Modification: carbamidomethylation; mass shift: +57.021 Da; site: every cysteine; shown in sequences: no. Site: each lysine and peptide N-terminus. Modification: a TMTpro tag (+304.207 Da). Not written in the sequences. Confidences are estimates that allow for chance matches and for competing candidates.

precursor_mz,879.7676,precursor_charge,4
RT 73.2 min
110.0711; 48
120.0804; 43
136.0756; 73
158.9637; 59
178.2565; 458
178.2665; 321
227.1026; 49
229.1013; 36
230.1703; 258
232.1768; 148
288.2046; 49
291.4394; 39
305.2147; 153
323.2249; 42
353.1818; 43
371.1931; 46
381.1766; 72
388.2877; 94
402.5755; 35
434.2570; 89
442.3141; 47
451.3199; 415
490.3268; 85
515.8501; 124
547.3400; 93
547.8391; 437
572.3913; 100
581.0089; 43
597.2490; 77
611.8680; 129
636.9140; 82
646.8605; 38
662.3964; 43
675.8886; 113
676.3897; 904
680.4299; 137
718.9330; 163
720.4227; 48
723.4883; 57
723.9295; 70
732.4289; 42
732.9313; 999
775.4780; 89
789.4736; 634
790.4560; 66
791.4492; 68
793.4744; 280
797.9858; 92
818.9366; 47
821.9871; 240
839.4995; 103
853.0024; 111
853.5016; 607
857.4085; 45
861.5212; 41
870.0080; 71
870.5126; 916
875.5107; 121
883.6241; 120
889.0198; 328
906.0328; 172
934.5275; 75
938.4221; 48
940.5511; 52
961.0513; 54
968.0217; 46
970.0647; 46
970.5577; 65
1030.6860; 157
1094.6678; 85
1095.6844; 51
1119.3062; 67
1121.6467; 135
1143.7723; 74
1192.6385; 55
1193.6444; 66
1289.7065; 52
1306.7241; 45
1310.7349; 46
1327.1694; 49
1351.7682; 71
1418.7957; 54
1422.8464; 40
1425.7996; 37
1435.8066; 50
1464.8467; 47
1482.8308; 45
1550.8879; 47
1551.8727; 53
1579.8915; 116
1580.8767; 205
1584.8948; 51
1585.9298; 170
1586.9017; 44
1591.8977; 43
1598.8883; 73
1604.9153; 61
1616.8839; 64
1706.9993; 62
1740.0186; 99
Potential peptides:
#1 ELKDQELIQAPGPESELFKK (confidence 99%)
Modified residues: only the fixed ones | Elemental formula: C135[13C]28H267N29[15N]8O46 | Monoisotopic mass: 3515.0393 Da | Precursor mass error: +0.6 ppm | Intensity explained: 64% | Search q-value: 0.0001 | From protein: Microtubule-associated protein (Map4, A0A0G2JFH2) | Residues: 367-386 | Protein's organism: Mus musculus | Residues whose order the peaks leave open: P13-E14
Annotation: 732.93 (b7^2), 870.51 (y10^2), 676.39 (b6^2), 789.47 (b8^2), 853.50 (b9^2), 547.84 (b4^2), 451.32 (y1), 889.02 (b10^2), 793.47 (y8^2), 821.99 (y9^2), 906.03 (y11^2), 1585.93 (y8), 1030.69 (y3), 305.21 (whole tag), 680.43 (y6^2), 611.87 (b5^2), 515.85 (y3^2), 875.51 (prec-17^4), 883.62 (y2), 572.39 (y4^2), 1740.02 (y10), 547.34 (b2), 434.26 (b1), 490.33 (b3^2), 1094.67 (b4), 636.91 (y5^2), 597.25 (int PGPESE), 1143.77 (y4), 381.18 (int PGPE), 1351.77 (b6), 723.93 (b7-18^2), 970.56 (y12^2 M+1), 961.05 (y12-18^2), 227.10 (int PE), 1464.85 (b7), 442.31 (y2^2), 371.19 (int QEL), 970.06 (y12^2), 120.08 (imm. F), 353.18 (int QEL-18)

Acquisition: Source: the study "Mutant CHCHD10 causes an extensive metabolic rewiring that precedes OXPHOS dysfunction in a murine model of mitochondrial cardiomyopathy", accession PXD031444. Sampled organism(s): Mus musculus. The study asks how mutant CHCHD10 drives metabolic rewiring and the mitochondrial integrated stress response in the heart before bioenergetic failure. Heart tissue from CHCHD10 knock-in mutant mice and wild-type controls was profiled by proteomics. Sample details: material: heart. Digestion protease: trypsin. The instrument in this experiment was Orbitrap Fusion Lumos; ions were fragmented by HCD.